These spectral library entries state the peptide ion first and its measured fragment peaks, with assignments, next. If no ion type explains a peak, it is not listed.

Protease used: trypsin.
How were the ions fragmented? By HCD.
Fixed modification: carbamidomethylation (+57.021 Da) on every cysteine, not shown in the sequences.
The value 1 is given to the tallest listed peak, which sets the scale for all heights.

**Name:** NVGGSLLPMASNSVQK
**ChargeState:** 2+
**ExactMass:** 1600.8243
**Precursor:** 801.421
m/z,Int.,assignment
129.102,0.089,y1-H2O
147.113,0.078,y1
186.124,0.415,a2
214.119,0.224,b2
258.145,0.064,y2-NH3
275.172,0.059,y2
297.157,0.113,int. SVQ-H2O
300.137,0.056,int. PMA
315.165,0.079,int. SVQ
398.167,0.089,b5-NH3
415.193,0.078,b5
481.243,0.060,y9++
510.266,0.089,b6-H2O
511.252,0.106,b6-NH3
528.280,0.099,b6
575.315,0.067,y5
662.347,0.155,y6
733.387,0.108,y7
961.477,1.000,y9
1074.564,0.209,y10
1388.723,0.150,y14
END
Certainty: 99%

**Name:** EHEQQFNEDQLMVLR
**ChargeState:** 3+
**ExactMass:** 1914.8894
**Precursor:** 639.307
m/z,Int.,assignment
158.093,0.100,y1-NH3
175.119,0.561,y1
185.166,0.134,int. VL-CO
213.160,0.095,int. VL
216.098,0.098,int. NE-CO
226.083,0.148,int. NE-H2O
244.093,0.335,int. NE
249.099,0.287,b2-H2O
262.118,0.124,int. FN
267.110,0.376,b2
271.177,0.169,y2-NH3
288.204,0.235,y2
378.139,0.159,b3-H2O
387.273,0.440,y3
396.151,0.176,b3
506.196,0.175,b4-H2O
518.314,1.000,y4
523.226,0.144,int. HEQQ
524.210,0.242,b4
631.397,0.661,y5
634.259,0.246,b5-H2O
635.245,0.162,b5-NH3
652.270,0.458,b5
742.433,0.246,y6-NH3
759.455,0.480,y6
799.341,0.170,b6
874.491,0.381,y7
913.376,0.093,b7
1003.527,0.164,y8
1117.576,0.130,y9
END
Certainty: 99%

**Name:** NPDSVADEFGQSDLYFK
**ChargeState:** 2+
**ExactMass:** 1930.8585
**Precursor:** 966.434
m/z,Int.,assignment
136.076,0.253,Imm-Y
147.113,0.375,y1
184.108,0.176,a2
195.077,0.491,b2-NH3
212.103,0.763,b2
213.087,0.236,int. PD
276.170,0.103,y2-H2O
277.154,0.099,y2-NH3
282.109,0.284,int. PDS-H2O
294.181,0.603,y2
300.119,0.334,int. PDS
309.119,0.370,b3-H2O
310.102,0.437,b3-NH3
327.131,0.227,b3
396.152,0.791,b4-H2O
397.139,0.503,b4-NH3
399.188,0.104,int. PDSV
414.163,0.596,b4
457.245,0.571,y3
485.237,0.167,a5
495.220,0.466,b5-H2O
496.207,0.291,b5-NH3
513.233,0.204,b5
567.247,0.114,b6-NH3
570.333,0.374,y4
584.268,0.203,b6
685.356,0.134,y5
772.384,0.341,y6
957.471,0.647,y8
1104.538,0.466,y9
1215.567,0.111,y10-H2O
1233.575,0.418,y10
1348.608,0.653,y11
1402.614,0.112,y12-NH3
1419.645,1.000,y12
1518.714,0.201,y13
1605.740,0.221,y14
END
Certainty: 90%

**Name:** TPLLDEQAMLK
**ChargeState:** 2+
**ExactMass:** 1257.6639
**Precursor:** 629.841
m/z,Int.,assignment
101.071,0.731,Imm-Q
102.055,0.635,Imm-E
104.053,0.434,Imm-M
129.102,0.674,y1-H2O
130.087,0.519,y1-NH3
147.113,1.000,y1
171.113,0.900,a2
199.108,0.756,b2
260.198,0.313,y2
294.181,0.215,b3-H2O
312.192,0.471,b3
391.238,0.209,y3
439.253,0.176,int. PLLD
444.172,0.353,int. DEQA
462.276,0.146,y4
579.319,0.561,y10++
719.371,0.219,y6
834.405,0.694,y7
947.485,0.894,y8
1060.564,0.468,y9
END
Certainty: 99%

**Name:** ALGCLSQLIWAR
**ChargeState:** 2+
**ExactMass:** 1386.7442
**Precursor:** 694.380
m/z,Int.,assignment
101.071,0.180,Imm-Q
133.043,0.243,Imm-C(cam)
143.118,0.067,int. LG-CO
157.134,0.825,a2
159.092,0.225,Imm-W
171.113,0.083,int. LG
173.129,0.082,int. LS-CO
175.119,0.471,y1
183.113,0.078,int. LS-H2O
185.129,0.407,b2
190.065,0.103,int. GC-CO
201.123,0.130,int. LS
216.099,0.107,int. SQ
218.060,0.331,int. GC
242.151,0.144,b3
246.156,0.226,y2
311.172,0.189,int. LSQ-H2O
329.183,0.094,int. LSQ
331.143,0.141,int. LGC
374.185,0.086,a4
402.181,0.128,b4
415.209,0.093,y3-NH3
432.236,0.508,y3
442.265,0.070,int. LSQL
545.322,0.340,y4
658.404,0.257,y5
786.460,0.222,y6
873.494,1.000,y7
986.579,0.458,y8
1146.618,0.122,y9
1203.635,0.535,y10
END
Certainty: 99%

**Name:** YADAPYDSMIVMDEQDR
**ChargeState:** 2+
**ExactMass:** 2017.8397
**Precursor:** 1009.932
m/z,Int.,assignment
175.119,0.367,y1
207.114,0.210,a2
233.129,0.257,int. PY-CO
235.108,0.318,b2
261.124,0.107,int. PY
350.135,0.749,b3
376.151,0.409,int. PYD
421.174,0.223,b4
463.186,0.152,int. PYDS
547.244,0.347,y4
793.318,0.348,y6
892.379,0.760,y7
1005.468,0.324,y8
1136.511,0.179,y9
1223.547,0.376,y10
1338.584,0.227,y11
1501.626,0.292,y12
1598.690,1.000,y13
END
Certainty: 99%